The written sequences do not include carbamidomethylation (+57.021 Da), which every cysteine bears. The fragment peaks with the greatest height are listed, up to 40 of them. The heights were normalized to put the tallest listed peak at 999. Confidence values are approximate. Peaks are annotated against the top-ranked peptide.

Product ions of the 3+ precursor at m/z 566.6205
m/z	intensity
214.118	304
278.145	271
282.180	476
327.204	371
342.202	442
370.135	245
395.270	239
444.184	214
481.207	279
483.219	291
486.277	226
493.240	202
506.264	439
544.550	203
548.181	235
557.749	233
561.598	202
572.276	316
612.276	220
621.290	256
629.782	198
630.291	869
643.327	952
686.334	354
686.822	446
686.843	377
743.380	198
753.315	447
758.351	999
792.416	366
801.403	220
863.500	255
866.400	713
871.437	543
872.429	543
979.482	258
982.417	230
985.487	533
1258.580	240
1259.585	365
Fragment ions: y4 = 506.264 | y5 = 643.327 | y6 = 758.351 | y7 = 871.437 | y8 = 985.487 | y8 2+ = 493.240 | y10 2+ = 572.276 | y11 = 1258.580 | y11 2+ = 629.782 | y12 2+ = 686.334 | b2 = 214.118 | b3 = 327.204 | internal LLD = 342.202 | internal DHID = 481.207 | y11 M+1 = 1259.585
Candidate peptides: {"VNLLDGTNIDHIDMK": 0.99}
Formula: C72H120N20O25S
Calculated monoisotopic mass: 1696.8454 Da
Mass error: -3.4 ppm
Cleavages seen: 9 of 14
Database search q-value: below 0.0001
Measured neutral mass: 1696.840 Da

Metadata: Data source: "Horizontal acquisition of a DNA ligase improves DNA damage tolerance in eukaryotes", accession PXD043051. The sample is from Adineta vaga. Conditions of this sample: material: whole animal soluble protein extract. Digestion of the proteins employed trypsin. Instrument for these spectra: timsTOF Pro.